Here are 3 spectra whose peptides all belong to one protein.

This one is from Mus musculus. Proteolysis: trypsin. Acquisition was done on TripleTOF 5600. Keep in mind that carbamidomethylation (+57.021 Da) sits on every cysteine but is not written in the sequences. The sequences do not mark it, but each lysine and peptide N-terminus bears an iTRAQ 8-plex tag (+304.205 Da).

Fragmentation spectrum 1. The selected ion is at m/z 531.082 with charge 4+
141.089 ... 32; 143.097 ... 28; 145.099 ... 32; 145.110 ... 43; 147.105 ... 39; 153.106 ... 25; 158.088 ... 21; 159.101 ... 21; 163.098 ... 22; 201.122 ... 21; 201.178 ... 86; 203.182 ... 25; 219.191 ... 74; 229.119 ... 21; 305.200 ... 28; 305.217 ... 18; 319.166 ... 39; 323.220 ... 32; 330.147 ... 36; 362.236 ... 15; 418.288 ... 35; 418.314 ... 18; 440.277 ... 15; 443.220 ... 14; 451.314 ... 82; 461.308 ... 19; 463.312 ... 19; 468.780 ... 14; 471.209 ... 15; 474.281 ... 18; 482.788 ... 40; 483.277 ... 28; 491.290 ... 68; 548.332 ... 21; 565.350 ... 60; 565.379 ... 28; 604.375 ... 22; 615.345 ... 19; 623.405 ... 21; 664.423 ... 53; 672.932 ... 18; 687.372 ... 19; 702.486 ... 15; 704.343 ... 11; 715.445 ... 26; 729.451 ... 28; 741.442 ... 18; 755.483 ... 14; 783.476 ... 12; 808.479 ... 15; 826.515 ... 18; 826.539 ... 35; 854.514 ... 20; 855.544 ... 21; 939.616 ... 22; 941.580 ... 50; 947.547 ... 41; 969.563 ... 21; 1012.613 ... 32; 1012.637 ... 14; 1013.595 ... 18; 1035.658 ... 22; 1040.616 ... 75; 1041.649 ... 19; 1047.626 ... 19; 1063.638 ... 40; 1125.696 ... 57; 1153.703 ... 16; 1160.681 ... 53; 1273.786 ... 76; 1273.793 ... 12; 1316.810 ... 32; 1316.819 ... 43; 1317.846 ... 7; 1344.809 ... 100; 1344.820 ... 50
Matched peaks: 451.314: y1 +K, 565.350: y2 +N, 664.423: y3 +V, 491.290: b1 +W, 604.375: b2 +L, 808.479: b4 +GF, 482.788: b5 2+ +R, 1063.638: b6 +V, 1160.681: b7 +P, 1273.786: b8 +L, 1344.809: b9 +A, 729.451: b10 2+ +I, 548.332: y2-NH3, 1041.649: y7-NH3, 947.547: b5-NH3, 474.281: b5-NH3 2+, 1316.810: a9
Hits:
#1 WLGFRVPLAIVNK, probability 0.99

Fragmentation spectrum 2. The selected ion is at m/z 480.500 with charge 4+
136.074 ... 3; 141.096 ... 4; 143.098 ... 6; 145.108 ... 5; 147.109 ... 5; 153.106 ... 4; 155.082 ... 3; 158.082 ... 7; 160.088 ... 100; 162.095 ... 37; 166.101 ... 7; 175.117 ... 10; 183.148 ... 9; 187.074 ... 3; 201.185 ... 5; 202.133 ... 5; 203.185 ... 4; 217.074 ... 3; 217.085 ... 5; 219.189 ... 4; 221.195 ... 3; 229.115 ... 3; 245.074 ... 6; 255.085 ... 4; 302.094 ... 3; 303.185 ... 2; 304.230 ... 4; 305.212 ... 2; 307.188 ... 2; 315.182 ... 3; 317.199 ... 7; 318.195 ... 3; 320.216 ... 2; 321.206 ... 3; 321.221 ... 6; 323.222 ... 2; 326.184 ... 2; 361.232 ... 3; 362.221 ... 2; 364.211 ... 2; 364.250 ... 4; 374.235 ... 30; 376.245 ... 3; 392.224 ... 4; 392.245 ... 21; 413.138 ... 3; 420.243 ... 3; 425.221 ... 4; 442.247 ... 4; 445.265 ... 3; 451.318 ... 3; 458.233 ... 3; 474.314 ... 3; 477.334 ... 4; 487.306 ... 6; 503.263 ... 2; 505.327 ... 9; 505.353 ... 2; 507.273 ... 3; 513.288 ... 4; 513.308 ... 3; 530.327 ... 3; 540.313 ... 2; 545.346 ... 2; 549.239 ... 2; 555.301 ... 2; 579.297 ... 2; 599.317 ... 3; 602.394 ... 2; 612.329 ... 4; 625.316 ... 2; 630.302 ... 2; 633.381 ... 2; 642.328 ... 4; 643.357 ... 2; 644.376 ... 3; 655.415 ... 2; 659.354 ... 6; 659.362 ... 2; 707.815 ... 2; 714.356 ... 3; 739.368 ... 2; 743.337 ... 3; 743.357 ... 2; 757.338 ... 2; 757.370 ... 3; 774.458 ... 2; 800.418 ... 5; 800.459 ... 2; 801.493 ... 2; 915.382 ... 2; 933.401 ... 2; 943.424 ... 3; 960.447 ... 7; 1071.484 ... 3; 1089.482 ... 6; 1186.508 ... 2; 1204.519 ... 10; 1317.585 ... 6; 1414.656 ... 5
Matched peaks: 175.117: y1 +R, 659.362: y5, 960.447: y8 +GED, 1089.482: y9 +E, 1204.519: y10 +D, 1317.585: y11 +L, 1414.656: y12 +P, 392.245: b1 +S, 505.327: b2 +I, 442.247: y3-NH3, 513.288: y4-NH3, 642.328: y5-NH3, 757.370: y6-NH3, 943.424: y8-NH3, 1071.484: y9-H2O, 1186.508: y10-H2O, 364.250: a1, 477.334: a2, 305.212: cleaved tag
Hits:
#1 SIPLDEGEDEAQRR, probability 0.99

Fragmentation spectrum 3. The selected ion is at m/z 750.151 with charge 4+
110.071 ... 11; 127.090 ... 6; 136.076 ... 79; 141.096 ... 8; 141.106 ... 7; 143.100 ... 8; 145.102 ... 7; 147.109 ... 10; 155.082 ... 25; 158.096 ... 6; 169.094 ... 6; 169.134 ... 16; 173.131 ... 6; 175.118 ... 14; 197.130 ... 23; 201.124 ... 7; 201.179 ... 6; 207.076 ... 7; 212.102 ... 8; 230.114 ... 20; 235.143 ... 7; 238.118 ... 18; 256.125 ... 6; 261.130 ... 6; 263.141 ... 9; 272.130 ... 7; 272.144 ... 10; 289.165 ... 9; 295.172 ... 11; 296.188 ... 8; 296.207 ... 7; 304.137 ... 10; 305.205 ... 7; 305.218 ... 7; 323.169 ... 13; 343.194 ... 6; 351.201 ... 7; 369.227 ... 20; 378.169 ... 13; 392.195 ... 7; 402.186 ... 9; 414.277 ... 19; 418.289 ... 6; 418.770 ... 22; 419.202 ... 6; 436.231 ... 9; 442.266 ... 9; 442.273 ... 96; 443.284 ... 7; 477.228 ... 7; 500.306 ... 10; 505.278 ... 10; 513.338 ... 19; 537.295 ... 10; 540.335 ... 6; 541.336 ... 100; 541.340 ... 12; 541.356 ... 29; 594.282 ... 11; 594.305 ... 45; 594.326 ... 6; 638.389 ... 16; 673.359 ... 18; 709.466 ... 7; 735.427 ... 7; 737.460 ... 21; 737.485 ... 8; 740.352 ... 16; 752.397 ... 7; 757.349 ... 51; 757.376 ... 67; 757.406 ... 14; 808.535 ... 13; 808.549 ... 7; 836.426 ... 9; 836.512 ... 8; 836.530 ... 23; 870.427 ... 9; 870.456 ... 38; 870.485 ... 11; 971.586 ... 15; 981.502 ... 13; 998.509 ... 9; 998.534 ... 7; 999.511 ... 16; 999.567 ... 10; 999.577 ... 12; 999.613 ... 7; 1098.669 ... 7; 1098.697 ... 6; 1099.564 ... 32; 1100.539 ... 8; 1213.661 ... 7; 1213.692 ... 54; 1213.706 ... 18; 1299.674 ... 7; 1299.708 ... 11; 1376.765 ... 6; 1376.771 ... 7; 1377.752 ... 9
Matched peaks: 175.118: y1 +R, 289.165: y2 +N, 436.231: y3 +F, 594.305: y5 +GT, 757.349: y6 +Y, 870.456: y7 +I, 998.509: y8 +Q, 1099.564: y9 +T, 1299.674: y11 +SL, 442.273: b1 +H, 541.340: b2 +V, 638.389: b3 +P, 737.460: b4 +V, 369.227: b4 2+, 836.530: b5 +V, 418.770: b5 2+, 999.577: b6 +Y, 500.306: b6 2+, 1098.669: b7 +V, 1213.692: b8 +D, 1376.765: b9 +Y, 272.130: y2-NH3, 419.202: y3-NH3, 414.277: a1, 513.338: a2, 709.466: a4, 808.535: a5, 155.082: int PG, 169.134: int VP-CO, 173.131: int SL-CO, 197.130: int VP, 201.124: int SL, 212.102: int TQ-H2O, 230.114: int TQ, 235.143: int VY-CO, 263.141: int VY, 378.169: int YVD, 673.359: int PVVYVD, 110.071: H immonium, 136.076: Y immonium
Hits:
#1 HVPVVYVDYPGPASLTQIYGTFNR, probability 0.99

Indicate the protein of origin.
Cytoplasmic dynein 1 heavy chain 1 (Dync1h1, Q9JHU4).